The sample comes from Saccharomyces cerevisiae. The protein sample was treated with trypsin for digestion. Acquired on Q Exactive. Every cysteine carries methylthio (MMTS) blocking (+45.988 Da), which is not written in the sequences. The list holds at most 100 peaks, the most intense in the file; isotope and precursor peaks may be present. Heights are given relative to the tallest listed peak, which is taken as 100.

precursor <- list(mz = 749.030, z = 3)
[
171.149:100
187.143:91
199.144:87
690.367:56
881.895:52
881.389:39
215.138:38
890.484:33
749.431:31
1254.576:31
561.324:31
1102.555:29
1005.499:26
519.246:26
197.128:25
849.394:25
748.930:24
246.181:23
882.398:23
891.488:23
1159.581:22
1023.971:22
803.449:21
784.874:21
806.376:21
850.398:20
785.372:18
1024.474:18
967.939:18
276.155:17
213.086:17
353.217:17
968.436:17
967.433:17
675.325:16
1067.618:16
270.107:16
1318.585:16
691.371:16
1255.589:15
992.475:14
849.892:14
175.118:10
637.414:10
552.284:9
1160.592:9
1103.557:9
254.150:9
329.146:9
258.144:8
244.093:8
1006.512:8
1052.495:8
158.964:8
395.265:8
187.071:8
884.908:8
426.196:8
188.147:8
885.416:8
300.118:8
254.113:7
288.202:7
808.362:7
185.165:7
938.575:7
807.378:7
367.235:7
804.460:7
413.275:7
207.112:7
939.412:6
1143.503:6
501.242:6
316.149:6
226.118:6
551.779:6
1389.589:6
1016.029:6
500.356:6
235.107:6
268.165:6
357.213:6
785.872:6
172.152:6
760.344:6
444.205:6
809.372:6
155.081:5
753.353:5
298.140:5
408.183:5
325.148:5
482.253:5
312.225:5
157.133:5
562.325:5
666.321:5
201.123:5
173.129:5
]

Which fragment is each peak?
y2 +VK	246.181
y5 +SVE	561.324
y6 +E	690.367
y7 +I	803.449
y8 +S	890.484
y9 +D	1005.499
y10 +P	1102.555
y10^2	551.779
y11 +G	1159.581
b4	519.246
b5 +F	666.321
b6 +S	753.353
b10	1143.503
y3-18	357.213
b4-18	501.242
b5-17^2	325.148
a2	235.107
internal GEG	244.093
internal GPD	270.107
internal DSI-18	298.140
internal PDS	300.118
internal DSI	316.149
y5 M+1	562.325
y6 M+1	691.371
y7 M+1	804.460
y8 M+1	891.488
y10 M+1	1103.557
y11 M+1	1160.592

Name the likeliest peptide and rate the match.
FDKQFSFGEGPDSIESVEVK
ID confidence: 0.99

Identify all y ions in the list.
y2, y5, y6, y7, y8, y9, y10 and y11.